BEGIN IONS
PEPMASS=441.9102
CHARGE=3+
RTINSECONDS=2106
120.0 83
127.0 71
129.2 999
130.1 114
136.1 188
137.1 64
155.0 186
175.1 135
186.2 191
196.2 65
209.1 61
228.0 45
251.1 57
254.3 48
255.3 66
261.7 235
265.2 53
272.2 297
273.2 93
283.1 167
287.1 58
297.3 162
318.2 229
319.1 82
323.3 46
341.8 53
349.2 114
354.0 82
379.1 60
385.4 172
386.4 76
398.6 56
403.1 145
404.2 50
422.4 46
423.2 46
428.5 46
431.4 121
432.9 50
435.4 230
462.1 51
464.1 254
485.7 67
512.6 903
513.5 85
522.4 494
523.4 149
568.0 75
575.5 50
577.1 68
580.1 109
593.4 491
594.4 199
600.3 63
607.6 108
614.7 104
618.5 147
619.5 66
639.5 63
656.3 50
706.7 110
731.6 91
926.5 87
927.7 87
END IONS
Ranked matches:
1. DGKPGYLAHLPR: 0.99
Mods: none
Chemical formula: C60H94N18O16
Theoretical neutral mass: 1322.7095 Da
Precursor error: -0.6 ppm
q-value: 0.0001
Residues the ladder does not order: D1-K3
Assigned peaks: y1 = 175.1; y2 = 272.2; y3 = 385.4; y4 = 522.4; y4^2 = 261.7; y5 = 593.4; y5^2 = 297.3; y6 = 706.7; y6^2 = 354.0; y7^2 = 435.4; y8 = 926.5; y8^2 = 464.1; y9^2 = 512.6; b6 = 618.5; b7 = 731.6; y2-H2O = 254.3; y2-NH3 = 255.3; Y immonium = 136.1; y4 isotope = 523.4; y5 isotope = 594.4; b6 isotope = 619.5

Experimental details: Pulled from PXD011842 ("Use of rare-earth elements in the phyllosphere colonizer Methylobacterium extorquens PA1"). Source species: Methylorubrum extorquens PA1. Recorded for this sample: strain: PA1; material: bacterial cells. Proteins were subjected to digestion with trypsin. Tandem mass spectra were obtained on Orbitrap Fusion by means of HCD fragmentation. Expect fragment mass errors of up to 0.5 m/z.